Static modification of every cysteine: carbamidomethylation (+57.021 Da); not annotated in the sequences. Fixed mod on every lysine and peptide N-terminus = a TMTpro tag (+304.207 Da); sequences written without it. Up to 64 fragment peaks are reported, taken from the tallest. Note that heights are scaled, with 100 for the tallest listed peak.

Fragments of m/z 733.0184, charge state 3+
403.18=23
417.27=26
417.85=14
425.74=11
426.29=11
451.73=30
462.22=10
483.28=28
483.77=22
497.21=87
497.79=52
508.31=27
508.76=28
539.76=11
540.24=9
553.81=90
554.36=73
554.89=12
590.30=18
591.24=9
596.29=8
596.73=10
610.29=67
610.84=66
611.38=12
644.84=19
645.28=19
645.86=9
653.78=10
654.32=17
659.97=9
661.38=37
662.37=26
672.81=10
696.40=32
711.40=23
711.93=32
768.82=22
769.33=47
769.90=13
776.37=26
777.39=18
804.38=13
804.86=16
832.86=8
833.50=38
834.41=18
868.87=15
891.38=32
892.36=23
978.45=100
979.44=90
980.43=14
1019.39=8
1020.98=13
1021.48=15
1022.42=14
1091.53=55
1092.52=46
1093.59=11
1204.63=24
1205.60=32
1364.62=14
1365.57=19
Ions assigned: b5^2 (417.27), y3 (462.22), b6^2 (497.21), b7^2 (553.81), a2 (554.36), y5 (590.30), y5 isotope (591.24), b8^2 (610.29), b9-H2O^2 (644.84), b9^2 (654.32), y6 (661.38), b4 (696.40), b10^2 (711.40), b11^2 (769.33), y7 (776.37), b12^2 (804.86), b13^2 (832.86), y8 (891.38), y8 isotope (892.36), y9 (978.45), y10 (1091.53), y10 isotope (1092.52), y11 (1204.63), y12 (1364.62)
Peptide call: YNGGHCLLSDDAGATWR
Reliability: very high, 99%
Modified residues: only the fixed ones
Calculated monoisotopic mass: 2196.0343 Da
Precursor mass error: -0.4 ppm
Explained intensity: 52%
Cleavages seen: 11 of 16
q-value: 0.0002
Protein match: exo-alpha-sialidase (KY5_2262c, A0A291Q664)
Position in protein: 185-201
Taxon: Streptomyces formicae
Order not fixed by the main ion series: Y1-G4, T15-R17

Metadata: Species of origin: Streptomyces formicae. Experimental condition: material: whole-cell biomass; medium: SFM agar; time: 5 days growth. Peptides were generated by digestion with trypsin. The instrument in this experiment was Orbitrap Eclipse; ions were fragmented by CID. Fragment m/z values are accurate only to about 0.5.